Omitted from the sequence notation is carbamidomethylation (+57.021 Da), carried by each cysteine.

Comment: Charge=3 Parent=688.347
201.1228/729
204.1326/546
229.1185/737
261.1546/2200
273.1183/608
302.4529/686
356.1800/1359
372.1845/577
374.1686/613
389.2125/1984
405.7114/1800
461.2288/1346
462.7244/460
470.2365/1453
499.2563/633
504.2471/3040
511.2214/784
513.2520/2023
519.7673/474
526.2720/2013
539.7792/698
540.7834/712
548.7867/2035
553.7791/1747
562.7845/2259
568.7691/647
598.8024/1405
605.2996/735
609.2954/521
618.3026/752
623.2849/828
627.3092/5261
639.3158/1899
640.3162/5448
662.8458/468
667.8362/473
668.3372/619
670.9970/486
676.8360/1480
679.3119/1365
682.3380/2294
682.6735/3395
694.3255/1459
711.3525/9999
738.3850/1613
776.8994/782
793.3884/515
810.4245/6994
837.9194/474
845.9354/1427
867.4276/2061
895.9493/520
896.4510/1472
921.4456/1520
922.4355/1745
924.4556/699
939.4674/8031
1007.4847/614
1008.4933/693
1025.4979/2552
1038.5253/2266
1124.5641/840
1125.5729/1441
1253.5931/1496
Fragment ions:
204.1326 → y_2
261.1546 → y_3
389.2125 → y_4
526.2720 → y_5
640.3162 → y_6
711.3525 → y_7
356.1800 → y_7++
810.4245 → y_8
405.7114 → y_8++
939.4674 → y_9
470.2365 → y_9++
1038.5253 → y_10
519.7673 → y_10++
598.8024 → y_12++
776.8994 → y_15++
895.9493 → y_17++
273.1183 → b_3
374.1686 → b_4
511.2214 → b_5
639.3158 → b_6
738.3850 → b_7
867.4276 → b_8
924.4556 → b_9
462.7244 → b_9++
1025.4979 → b_10
513.2520 → b_10++
1124.5641 → b_11
562.7845 → b_11++
1253.5931 → b_12
627.3092 → b_12++
676.8360 → b_13++
837.9194 → b_16++
372.1845 → y_4-NH3
623.2849 → y_6-NH3
694.3255 → y_7-NH3
793.3884 → y_8-NH3
921.4456 → y_9-H2O
922.4355 → y_9-NH3
461.2288 → y_9-H2O++
1007.4847 → b_10-H2O
504.2471 → b_10-H2O++
553.7791 → b_11-H2O++
618.3026 → b_12-H2O++
667.8362 → b_13-H2O++
668.3372 → b_13-NH3++
896.4510 → a_9
682.3380 → parent-H2O+++
682.6735 → parent-NH3+++
201.1228 → internal TV
229.1185 → internal VE
1008.4933 → b_10-H2O isotope
Peptide matches: {"SGQTHKVEGTVEVANHQGGK": 0.99}
PTMs: none; Monoisotopic mass: 2062.0192 Da; Share of listed intensity explained: 89%; Precursor neutral mass: 2062.019 Da

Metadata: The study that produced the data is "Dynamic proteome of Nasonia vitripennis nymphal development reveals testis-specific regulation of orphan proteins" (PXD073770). The sample derives from Nasonia vitripennis. Cleaved with trypsin. Instrument for these spectra: Q Exactive HF.